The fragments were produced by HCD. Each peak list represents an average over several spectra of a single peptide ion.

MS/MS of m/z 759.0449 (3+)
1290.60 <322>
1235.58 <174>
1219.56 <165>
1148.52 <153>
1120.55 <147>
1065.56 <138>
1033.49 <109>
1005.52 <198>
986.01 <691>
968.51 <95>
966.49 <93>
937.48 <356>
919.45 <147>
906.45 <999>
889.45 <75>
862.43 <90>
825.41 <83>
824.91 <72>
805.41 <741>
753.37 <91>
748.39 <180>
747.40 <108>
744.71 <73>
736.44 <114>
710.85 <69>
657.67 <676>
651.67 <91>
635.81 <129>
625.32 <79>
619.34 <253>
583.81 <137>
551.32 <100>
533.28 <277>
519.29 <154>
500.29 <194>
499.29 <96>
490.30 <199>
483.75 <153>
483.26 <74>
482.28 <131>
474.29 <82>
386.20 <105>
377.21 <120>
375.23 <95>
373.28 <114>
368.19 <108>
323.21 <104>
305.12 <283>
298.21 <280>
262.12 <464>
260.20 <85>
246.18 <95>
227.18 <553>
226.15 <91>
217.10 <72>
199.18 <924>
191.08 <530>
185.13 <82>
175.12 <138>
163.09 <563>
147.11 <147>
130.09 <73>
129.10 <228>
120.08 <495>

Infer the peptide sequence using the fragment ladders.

Converting the precursor at m/z 759.0449 (3+) to neutral mass gives 2274.113 Da.

y series, C-terminal end first, starting from the mass of water plus a proton (19.018):
y1 175.12: +156.10 = R
y3 377.21: +202.09 = a gap consistent with A + M, or C + V, or T + T
y4 490.30: +113.09 = L/I
y5 619.34: +129.04 = E
y6 748.39: +129.05 = E
y7 805.41: +57.02 = G
y8 906.45: +101.04 = T
y9 1005.52: +99.07 = V
y10 1120.55: +115.03 = D
y11 1235.58: +115.03 = D
Whole peptide (MH+) minus the last y ion: 1039.54 = an open gap

b ions in order from the N-terminus, measured from a proton (1.007):
b1 191.08: +190.07 = F with the terminal +43.01
b2 305.12: +114.04 = N

Given the precursor mass, the b ion at 305.12 and the y ion at 1235.58 break bonds that are 735.43 apart: an open gap

What the steps support is (carb)-FN{735.43}DDVTGEEL{202.09}R; they leave the rest open. Each L may be isoleucine.

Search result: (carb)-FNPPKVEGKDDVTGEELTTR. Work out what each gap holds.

PPKVEGK weighs 735.428, for the gap of 735.43.
TT weighs 202.095, for the gap of 202.09.
Peptide mass: 2274.113 Da (calculated).

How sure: 99%
Assigned peaks: 120.08 (imm F) | 163.09 (a1) | 175.12 (y1) | 191.08 (b1) | 226.15 (int. PK) | 305.12 (b2) | 323.21 (int. PPK) | 377.21 (y3) | 490.30 (y4) | 551.32 (int. PPKVE) | 619.34 (y5) | 625.32 (y17+++) | 635.81 (b11++) | 657.67 (y18+++) | 710.85 (y13++) | 748.39 (y6) | 753.37 (p-NH3+++) | 805.41 (y7) | 824.91 (y15++) | 825.41 (y15++ iso1) | 906.45 (y8) | 937.48 (y17++) | 986.01 (y18++) | 1005.52 (y9) | 1120.55 (y10) | 1235.58 (y11)